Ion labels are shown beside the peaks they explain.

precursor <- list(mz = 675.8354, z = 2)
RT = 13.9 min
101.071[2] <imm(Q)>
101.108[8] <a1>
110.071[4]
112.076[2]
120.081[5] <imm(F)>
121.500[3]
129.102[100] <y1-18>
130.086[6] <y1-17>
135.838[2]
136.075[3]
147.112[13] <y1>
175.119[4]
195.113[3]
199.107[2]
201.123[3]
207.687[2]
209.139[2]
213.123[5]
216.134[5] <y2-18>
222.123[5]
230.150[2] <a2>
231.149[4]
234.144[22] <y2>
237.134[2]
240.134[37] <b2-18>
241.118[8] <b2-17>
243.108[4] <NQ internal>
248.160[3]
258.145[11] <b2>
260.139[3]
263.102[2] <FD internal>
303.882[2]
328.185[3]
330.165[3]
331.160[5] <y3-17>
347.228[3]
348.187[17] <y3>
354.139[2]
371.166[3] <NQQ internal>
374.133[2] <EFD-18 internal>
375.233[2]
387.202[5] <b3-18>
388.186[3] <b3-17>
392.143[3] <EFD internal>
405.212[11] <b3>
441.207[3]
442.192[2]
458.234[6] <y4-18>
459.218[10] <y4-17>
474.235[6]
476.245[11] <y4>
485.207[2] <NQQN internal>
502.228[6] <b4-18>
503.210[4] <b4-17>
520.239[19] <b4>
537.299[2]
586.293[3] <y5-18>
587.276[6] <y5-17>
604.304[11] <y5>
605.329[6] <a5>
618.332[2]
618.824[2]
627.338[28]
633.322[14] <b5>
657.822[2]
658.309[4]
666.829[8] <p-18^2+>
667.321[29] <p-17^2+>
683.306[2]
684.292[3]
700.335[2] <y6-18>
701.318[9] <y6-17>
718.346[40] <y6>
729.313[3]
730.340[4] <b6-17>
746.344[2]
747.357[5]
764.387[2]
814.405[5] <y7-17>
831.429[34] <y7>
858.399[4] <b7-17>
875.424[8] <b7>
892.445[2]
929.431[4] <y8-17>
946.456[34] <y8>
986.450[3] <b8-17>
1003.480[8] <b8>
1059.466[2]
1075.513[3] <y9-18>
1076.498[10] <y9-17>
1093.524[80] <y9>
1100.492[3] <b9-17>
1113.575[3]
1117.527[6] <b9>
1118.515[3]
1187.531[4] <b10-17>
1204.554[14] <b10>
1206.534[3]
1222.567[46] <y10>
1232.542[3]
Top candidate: KEFDINQQNSK (99%)
Mass error: -1.0 ppm
Explained intensity: 83%
Bond coverage: 10 of 10
Protein match: Myosin-6 (MYH6, P13533)
Position in protein: 1085-1095
Taxon: Homo sapiens
Neutral mass: 1349.656 Da

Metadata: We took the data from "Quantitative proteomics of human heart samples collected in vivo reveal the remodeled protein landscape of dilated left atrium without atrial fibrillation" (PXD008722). Source species: Homo sapiens. Proteins were subjected to digestion with trypsin. The measurements used Q Exactive as the mass spectrometer and HCD for fragmentation.